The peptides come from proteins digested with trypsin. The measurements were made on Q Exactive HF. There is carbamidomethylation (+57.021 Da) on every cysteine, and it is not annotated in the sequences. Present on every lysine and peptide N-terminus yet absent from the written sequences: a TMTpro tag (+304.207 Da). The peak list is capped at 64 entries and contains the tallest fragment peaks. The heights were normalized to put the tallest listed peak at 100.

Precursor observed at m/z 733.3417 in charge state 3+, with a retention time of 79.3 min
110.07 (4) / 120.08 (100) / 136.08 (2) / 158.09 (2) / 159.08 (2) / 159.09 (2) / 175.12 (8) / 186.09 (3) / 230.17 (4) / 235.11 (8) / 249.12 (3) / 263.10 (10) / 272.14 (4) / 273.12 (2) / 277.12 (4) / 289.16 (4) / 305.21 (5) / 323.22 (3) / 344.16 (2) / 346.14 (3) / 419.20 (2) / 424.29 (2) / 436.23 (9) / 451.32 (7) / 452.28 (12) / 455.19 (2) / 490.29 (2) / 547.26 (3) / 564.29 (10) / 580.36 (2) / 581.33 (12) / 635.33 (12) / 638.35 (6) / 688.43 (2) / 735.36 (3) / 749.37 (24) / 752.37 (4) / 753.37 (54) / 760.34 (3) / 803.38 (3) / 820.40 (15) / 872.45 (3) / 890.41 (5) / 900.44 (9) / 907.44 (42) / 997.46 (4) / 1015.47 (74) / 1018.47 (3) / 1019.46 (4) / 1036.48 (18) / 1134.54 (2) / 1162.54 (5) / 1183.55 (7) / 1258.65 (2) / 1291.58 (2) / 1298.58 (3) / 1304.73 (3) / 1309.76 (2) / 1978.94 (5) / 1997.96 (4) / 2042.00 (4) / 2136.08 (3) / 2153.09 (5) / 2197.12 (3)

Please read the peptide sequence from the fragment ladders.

Charge 3+ and m/z 733.3417 put the neutral mass of the precursor at 2197.003 Da.

y ladder as read from the C-terminus, with water plus a proton (19.018) as the base:
y1 175.12: +156.10 = R
y2 289.16: +114.04 = N
y3 436.23: +147.07 = F
y4 564.29: +128.06 = Q
y5 635.33: +71.04 = A
y6 749.37: +114.04 = N
y7 820.40: +71.03 = A
y8 907.44: +87.04 = S
y9 1036.48: +129.04 = E
y10 1183.55: +147.07 = F
y11 1298.58: +115.03 = D
Remainder from the last y ion to MH+: 899.43 = a gap, left open

From a start of one proton (1.007), the b ions read from the N-terminal end:
b1 452.28: +451.27 = F with the terminal +304.21
b2 581.33: +129.05 = E
b3 638.35: +57.02 = G
b4 753.37: +115.02 = D
b5 900.44: +147.07 = F
b6 1015.47: +115.03 = D
b7 1162.54: +147.07 = F
b8 1291.58: +129.04 = E

For the matched peptide, FEGDFDFESANAQFNR, the calculated mass is 2197.004 Da.

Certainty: high
Fragment assignments:
120.08	imm F
158.09	y1-NH3
159.08	internal SA
175.12	y1
186.09	internal AN
235.11	internal DF-CO
249.12	internal FE-CO
263.10	internal DF
272.14	y2-NH3
273.12	internal SAN
277.12	internal FE
289.16	y2
305.21	whole tag
344.16	internal SANA
419.20	y3-NH3
424.29	a1
436.23	y3
452.28	b1
547.26	y4-NH3
564.29	y4
581.33	b2
635.33	y5
638.35	b3
735.36	b4-H2O
749.37	y6
753.37	b4
803.38	y7-NH3
820.40	y7
872.45	a5
890.41	y8-NH3
900.44	b5
907.44	y8
997.46	b6-H2O
1015.47	b6
1018.47	y9-H2O
1019.46	y9-NH3
1036.48	y9
1134.54	a7
1162.54	b7
1183.55	y10
1291.58	b8
1298.58	y11